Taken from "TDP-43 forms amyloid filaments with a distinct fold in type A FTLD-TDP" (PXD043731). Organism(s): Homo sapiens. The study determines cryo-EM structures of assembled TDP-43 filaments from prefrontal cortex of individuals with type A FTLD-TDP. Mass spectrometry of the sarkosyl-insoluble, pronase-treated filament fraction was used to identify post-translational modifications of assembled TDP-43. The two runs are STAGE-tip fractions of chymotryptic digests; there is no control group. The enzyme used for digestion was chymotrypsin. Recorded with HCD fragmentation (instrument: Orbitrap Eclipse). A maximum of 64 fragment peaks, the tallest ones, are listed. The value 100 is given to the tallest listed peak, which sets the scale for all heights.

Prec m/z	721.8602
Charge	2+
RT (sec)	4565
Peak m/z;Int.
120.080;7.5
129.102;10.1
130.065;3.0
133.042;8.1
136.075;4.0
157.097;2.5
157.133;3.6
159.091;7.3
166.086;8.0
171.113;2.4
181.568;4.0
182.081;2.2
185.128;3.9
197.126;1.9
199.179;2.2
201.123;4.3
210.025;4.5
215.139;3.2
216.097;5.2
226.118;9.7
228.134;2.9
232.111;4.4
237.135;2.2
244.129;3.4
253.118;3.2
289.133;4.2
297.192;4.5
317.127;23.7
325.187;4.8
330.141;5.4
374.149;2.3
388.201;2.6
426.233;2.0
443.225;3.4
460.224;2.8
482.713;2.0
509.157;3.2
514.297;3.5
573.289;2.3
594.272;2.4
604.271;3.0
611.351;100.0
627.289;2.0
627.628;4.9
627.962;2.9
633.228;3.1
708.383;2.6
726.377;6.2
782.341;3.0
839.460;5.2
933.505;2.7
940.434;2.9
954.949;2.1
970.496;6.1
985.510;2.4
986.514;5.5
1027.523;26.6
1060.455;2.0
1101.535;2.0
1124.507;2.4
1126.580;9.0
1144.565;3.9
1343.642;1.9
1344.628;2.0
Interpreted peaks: y4 = 514.30, y5 = 611.35, y6 = 726.38, y7 = 839.46, y8 = 970.50, y9 = 1027.52, y12 = 1343.64, b2 = 157.10, b3 = 317.13, a2 = 129.10, a3 = 289.13, int GC[Carbamidomethyl]VG = 374.15, C(cam) immonium = 133.04
Top hit: VGC[Carbamidomethyl]VGMLDPPRIE
Est. probability: 0.99
Modifications: carbamidomethylation on C3; Chemical formula: C61H103N17O19S2; Monoisotopic mass: 1441.7058 Da; Precursor mass error: +0.1 ppm; Intensity explained: 52%; Bonds covered: 9 of 12; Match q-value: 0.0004; Source protein: Sarcoplasmic/endoplasmic reticulum calcium ATPase 2 (ATP2A2, P16615); Taxon: Homo sapiens